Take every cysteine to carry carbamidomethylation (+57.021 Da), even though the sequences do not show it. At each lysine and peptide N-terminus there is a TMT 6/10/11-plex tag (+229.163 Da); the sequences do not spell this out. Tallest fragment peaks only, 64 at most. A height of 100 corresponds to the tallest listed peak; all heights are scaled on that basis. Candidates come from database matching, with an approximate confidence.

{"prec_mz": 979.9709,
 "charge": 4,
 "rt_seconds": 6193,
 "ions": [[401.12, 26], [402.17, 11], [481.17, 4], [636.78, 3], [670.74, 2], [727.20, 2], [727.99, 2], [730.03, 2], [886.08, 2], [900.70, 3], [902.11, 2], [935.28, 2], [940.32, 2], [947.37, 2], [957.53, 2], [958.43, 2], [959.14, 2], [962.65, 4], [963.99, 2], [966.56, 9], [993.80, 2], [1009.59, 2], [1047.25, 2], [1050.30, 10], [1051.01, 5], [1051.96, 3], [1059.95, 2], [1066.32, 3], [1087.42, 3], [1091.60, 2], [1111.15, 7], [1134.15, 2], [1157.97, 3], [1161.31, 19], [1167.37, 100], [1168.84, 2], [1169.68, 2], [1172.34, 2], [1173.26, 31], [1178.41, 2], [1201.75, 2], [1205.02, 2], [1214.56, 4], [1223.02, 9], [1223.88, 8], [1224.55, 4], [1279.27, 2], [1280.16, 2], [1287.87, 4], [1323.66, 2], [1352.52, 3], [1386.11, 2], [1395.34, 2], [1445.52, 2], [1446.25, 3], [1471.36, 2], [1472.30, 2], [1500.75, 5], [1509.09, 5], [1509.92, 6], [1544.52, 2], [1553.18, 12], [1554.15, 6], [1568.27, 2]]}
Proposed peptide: unassigned
Neutral mass: 3915.854 Da

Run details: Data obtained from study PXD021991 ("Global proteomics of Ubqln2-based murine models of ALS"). Species listed for the study: Homo sapiens and Mus musculus. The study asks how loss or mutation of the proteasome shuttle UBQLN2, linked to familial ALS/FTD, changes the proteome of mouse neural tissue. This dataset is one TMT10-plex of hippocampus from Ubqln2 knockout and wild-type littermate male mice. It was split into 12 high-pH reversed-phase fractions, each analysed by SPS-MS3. Sample conditions: material: hippocampus; tmt channels: Ubqln2 knockout and wild type littermates mixed; method: TMT10-plex SPS-MS3, Orbitrap Fusion; fraction: 4. Proteins were subjected to digestion with trypsin. MS2 fragmentation method: CID. MS2 resolution: low (0.5 m/z tolerance).